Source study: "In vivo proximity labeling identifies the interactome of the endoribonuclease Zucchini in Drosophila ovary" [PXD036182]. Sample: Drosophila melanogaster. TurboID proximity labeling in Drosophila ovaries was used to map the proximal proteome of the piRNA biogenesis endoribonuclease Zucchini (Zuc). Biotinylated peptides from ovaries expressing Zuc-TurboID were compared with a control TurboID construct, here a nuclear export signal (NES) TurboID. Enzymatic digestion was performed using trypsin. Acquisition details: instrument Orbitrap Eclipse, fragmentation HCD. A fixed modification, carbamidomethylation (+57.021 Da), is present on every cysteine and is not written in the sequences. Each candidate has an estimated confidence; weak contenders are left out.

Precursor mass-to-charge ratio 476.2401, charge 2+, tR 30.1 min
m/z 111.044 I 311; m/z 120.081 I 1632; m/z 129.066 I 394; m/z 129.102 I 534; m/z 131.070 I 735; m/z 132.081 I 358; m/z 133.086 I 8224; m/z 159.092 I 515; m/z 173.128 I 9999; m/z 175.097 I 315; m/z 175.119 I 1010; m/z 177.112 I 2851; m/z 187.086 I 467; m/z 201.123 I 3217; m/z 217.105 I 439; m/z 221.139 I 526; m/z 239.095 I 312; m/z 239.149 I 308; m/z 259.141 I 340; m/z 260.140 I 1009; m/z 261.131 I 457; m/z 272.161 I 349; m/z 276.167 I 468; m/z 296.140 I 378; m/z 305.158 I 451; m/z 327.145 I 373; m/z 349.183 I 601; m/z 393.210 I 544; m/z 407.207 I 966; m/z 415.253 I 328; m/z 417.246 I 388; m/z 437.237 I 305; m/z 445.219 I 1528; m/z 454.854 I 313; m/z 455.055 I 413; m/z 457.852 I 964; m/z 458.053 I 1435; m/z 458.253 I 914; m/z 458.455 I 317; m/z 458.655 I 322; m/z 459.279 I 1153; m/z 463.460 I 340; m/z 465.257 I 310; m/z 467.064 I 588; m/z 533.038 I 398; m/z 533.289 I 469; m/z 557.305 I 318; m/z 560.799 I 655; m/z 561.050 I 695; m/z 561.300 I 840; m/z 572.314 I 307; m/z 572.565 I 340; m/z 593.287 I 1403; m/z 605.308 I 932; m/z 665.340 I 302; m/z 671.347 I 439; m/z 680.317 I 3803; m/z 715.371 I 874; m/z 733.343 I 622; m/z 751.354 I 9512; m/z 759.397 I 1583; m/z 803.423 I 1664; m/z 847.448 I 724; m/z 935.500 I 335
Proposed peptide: SLASWMTR, 0.99
Modified residues: none; Chemical formula: C41H66N12O12S; Calculated mass: 950.4644 Da; Precursor mass error: +1.3 ppm; Intensity explained: 44%; Bond coverage: 6 of 7; Protein match: Proteasome subunit beta type-4 (Prosbeta7, Q9VNA5); Position in protein: 136-143; Organism: Drosophila melanogaster; Neutral mass: 950.466 Da
Interpreted peaks:
a2+	173.128
y6+	751.354
y5+	680.317
b2+	201.123
y4+	593.287
y1+	175.119
y3+	407.207
y6-H2O+	733.343
immonium W	159.092
y2+	276.167
b3+	272.161
y2-NH3+	259.141